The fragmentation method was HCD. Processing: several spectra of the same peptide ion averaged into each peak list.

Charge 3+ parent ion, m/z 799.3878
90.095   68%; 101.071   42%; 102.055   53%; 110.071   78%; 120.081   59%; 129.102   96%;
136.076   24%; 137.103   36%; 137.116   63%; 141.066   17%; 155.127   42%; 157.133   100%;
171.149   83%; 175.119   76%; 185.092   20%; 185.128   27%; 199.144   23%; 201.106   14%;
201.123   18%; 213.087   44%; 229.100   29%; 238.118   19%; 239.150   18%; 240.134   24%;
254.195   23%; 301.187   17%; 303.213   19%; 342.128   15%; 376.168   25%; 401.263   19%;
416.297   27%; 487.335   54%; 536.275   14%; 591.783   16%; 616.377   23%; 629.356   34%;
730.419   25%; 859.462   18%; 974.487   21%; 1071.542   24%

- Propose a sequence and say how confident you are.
  1) AIQK[Label:13C(6)15N(2)]ELGEM[Oxidation]DDAPDENEALKR (prob. 99%)

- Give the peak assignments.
  m/z 101.071: Q immonium
m/z 102.055: E immonium
m/z 157.133: a2
m/z 175.119: y1
m/z 185.128: b2
m/z 303.213: y2
m/z 342.128: int(PDE)
m/z 416.297: y3
m/z 487.335: y4
m/z 536.275: y9++
m/z 616.377: y5
m/z 730.419: y6
m/z 859.462: y7
m/z 974.487: y8
m/z 1071.542: y9

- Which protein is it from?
  Lon protease (lon, P0A9M0), residues 236 to 256.

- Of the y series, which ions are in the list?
  y1, y2, y3, y4, y5, y6, y7, y8 and y9.

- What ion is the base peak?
  The peak at m/z 157.133 comes from a2, that is, the first 2 residues (AI), charge 1+, minus CO.

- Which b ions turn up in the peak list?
  b2.